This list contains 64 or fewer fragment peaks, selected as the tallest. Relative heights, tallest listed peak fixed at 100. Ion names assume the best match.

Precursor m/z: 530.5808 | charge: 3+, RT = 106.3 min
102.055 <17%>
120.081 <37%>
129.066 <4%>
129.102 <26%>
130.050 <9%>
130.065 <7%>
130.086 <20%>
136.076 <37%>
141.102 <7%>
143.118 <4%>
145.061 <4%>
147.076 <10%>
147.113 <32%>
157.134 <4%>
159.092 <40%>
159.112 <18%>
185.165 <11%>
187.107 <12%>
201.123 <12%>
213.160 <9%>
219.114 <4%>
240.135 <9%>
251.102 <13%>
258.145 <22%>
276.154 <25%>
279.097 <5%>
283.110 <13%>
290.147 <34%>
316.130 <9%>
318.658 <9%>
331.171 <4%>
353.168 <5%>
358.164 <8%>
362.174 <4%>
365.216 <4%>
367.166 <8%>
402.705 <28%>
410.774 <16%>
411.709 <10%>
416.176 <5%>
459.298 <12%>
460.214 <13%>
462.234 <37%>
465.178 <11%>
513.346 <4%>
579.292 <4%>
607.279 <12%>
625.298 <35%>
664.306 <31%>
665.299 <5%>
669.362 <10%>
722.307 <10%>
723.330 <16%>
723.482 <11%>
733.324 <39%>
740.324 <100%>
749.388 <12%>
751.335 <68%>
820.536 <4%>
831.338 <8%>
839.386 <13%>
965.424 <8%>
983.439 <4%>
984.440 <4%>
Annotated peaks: [(740.324, "y5"), (751.335, "b7"), (159.092, "immonium W"), (733.324, "b7-H2O"), (136.076, "immonium Y"), (462.234, "y3"), (120.081, "immonium F"), (625.298, "y4"), (147.113, "y1"), (664.306, "b6"), (129.102, "y1-H2O"), (276.154, "y2"), (258.145, "y2-H2O"), (130.086, "y1-NH3"), (159.112, "int. SV-CO"), (102.055, "immonium E"), (460.214, "b4"), (839.386, "y6"), (251.102, "int. DY-CO"), (187.107, "int. SV"), (607.279, "b5"), (465.178, "int. DYW"), (722.307, "b12++"), (147.076, "a2"), (316.130, "int. WE"), (367.166, "b7-H2O++"), (965.424, "b9"), (279.097, "int. DY"), (331.171, "b3"), (145.061, "int. GS"), (984.440, "y8 isotope"), (983.439, "y8")]
ID: SSREFGSVDYWEK - 99%
PTMs: none; Chemical formula: C71H100N18O24; Monoisotopic mass: 1588.7158 Da; Mass error: +3.0 ppm; Protein: eEF1A lysine and N-terminal methyltransferase (METTL13, Q8N6R0); Residues: 7-19; Stretches of unproven order: S1-R3

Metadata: Source species: Homo sapiens. Experimental condition: material: colorectal tissue, microdissected cells (FFPE); clinical group: cancer. enzyme=trypsin. The spectra were recorded with HCD fragmentation.